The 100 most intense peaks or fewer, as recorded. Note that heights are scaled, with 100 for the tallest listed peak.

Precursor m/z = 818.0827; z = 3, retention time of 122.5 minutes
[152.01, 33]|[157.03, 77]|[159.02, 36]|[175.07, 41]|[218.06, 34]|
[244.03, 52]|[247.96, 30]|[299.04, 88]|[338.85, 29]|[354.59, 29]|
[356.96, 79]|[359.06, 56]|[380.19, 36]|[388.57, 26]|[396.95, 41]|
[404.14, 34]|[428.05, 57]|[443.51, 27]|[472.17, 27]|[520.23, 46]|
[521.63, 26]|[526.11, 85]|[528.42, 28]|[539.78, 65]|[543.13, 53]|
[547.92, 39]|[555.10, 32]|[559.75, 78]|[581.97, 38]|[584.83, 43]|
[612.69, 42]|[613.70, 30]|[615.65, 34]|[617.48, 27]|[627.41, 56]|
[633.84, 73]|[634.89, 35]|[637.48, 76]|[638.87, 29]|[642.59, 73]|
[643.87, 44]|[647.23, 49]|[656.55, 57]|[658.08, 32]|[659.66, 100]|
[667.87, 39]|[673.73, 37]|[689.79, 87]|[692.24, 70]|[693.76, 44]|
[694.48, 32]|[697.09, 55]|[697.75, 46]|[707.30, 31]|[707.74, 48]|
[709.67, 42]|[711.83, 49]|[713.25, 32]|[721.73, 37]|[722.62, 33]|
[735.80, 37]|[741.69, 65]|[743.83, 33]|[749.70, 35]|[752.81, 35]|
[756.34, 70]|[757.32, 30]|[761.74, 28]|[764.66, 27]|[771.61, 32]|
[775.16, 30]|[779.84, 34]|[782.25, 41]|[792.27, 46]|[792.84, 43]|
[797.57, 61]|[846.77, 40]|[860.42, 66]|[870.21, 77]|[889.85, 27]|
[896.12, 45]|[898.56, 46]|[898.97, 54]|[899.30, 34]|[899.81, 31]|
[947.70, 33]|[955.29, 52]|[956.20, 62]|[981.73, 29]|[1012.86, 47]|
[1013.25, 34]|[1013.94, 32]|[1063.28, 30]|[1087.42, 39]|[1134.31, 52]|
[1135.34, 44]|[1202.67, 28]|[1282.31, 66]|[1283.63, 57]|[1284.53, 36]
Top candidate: AINEDLGGVTSLFSSTTGDGGIGKR, very high, 99%
Modified residues: none | Protein: Flagellar hook-associated protein 2 (fliD, Q0JYN0) | Observed mass: 2451.226 Da | Residues the ladder does not order: A1-I2, G8-V9, S11-T16, T17-K24
Peaks accounted for: 299.04 [b3]; 157.03 [a2 or y1-H2O]; 870.21 [y18^2]; 860.42 [y9]; 741.69 [y15^2]; 428.05 [b4]; 898.97 [y19^2]; 543.13 [b5]; 1134.31 [y23^2]; 955.29 [y20^2]; 1012.86 [y21^2]; 792.27 [y16^2]; 175.07 [y1]; 713.25 [b7]; 889.85 [y19-H2O^2]

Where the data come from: Species sampled: Cupriavidus necator H16. Conditions of this sample: strain: H16 (ATCC 17699); material: cell pellet; medium: defined minimal medium DSM 55 modified. The protease used was trypsin. Acquired on Orbitrap Fusion Lumos. Low-resolution MS/MS; allow 0.5 m/z on fragment masses.